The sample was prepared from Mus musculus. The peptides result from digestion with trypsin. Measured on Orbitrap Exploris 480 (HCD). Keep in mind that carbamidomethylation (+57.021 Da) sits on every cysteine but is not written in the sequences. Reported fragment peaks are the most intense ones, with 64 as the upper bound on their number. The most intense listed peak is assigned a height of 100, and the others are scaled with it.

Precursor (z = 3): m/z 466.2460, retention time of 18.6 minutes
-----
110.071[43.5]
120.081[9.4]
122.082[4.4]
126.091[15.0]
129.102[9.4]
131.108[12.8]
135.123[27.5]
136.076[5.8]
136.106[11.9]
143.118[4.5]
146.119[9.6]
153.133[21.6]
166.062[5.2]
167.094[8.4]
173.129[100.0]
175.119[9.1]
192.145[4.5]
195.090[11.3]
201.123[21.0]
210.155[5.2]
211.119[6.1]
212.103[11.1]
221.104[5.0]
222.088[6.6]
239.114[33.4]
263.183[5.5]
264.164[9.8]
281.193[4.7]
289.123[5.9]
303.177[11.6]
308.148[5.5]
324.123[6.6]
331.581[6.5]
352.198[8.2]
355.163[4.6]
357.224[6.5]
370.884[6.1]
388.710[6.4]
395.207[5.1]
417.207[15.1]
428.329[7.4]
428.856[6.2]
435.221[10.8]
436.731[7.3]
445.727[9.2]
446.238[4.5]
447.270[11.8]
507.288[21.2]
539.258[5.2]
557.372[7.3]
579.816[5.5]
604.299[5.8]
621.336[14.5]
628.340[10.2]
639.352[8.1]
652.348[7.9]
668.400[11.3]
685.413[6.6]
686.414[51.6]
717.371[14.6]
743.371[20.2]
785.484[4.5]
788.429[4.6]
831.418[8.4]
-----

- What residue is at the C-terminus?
  Lysine (K)

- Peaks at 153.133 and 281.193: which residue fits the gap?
  The gap amounts to 128.060; the matching residue is glutamine (Q) at residue mass 128.059.

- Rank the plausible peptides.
  * THLSLSHNPEQK[Label:13C(6)], probability 99%

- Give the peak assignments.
  imm(H) (110.071), y1-H2O (135.123), y1-NH3 (136.106), y1 (153.133), a2 (211.119), b2-H2O (221.104), b2 (239.114), y2-H2O (263.183), y2-NH3 (264.164), y2 (281.193), b3 (352.198), PEQ internal (355.163), b7++ (388.710), b8++ (445.727), y4 (507.288), y10++ (579.816), y5-NH3 (604.299), y5 (621.336), b6 (639.352)

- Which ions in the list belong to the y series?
  y1, y2, y4, y5 and y10.

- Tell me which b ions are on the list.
  b2, b3, b6, b7 and b8.

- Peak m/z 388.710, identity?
  m/z 388.710 is due to b7++, that is, the first 7 residues (THLSLSH), charge 2+.